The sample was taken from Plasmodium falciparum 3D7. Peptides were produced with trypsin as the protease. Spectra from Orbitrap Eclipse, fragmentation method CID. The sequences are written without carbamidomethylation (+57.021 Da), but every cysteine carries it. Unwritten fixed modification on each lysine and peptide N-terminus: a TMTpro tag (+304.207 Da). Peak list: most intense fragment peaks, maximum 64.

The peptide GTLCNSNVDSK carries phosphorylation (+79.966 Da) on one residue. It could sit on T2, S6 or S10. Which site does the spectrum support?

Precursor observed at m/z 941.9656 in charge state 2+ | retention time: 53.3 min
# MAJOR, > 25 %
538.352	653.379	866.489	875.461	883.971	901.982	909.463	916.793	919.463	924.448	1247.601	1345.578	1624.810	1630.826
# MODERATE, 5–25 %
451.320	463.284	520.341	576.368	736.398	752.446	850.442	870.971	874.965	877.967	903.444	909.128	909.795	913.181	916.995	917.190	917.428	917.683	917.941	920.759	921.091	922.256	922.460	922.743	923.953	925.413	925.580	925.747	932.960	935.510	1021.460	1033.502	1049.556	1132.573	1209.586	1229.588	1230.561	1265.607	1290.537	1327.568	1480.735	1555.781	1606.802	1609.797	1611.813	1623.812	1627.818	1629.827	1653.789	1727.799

site: S6 | peptide: GTLCNS(+79.97)NVDSK. Agreement with b3 at 576.368, b4 at 736.398 and b5 at 850.442 is found for S6 but not for T2. A fit to y2 at 538.352, y5 at 866.489 and b9 at 1345.578 is obtained with S6 and not with S10.

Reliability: 99%
Peak annotations: 451.320: y1 | 463.284: b2 | 520.341: y2-H2O | 538.352: y2 | 576.368: b3 | 653.379: y3 | 736.398: b4 | 752.446: y4 | 850.442: b5 | 866.489: y5 | 919.463: b6-H3PO4 | 932.960: parent-H2O++ | 935.510: y6-H3PO4 | 1049.556: y7-H3PO4 | 1132.573: b8-H3PO4 | 1209.586: y8-H3PO4 | 1230.561: b8 | 1247.601: b9-H3PO4 | 1290.537: y8-NH3 | 1327.568: b9-H2O | 1345.578: b9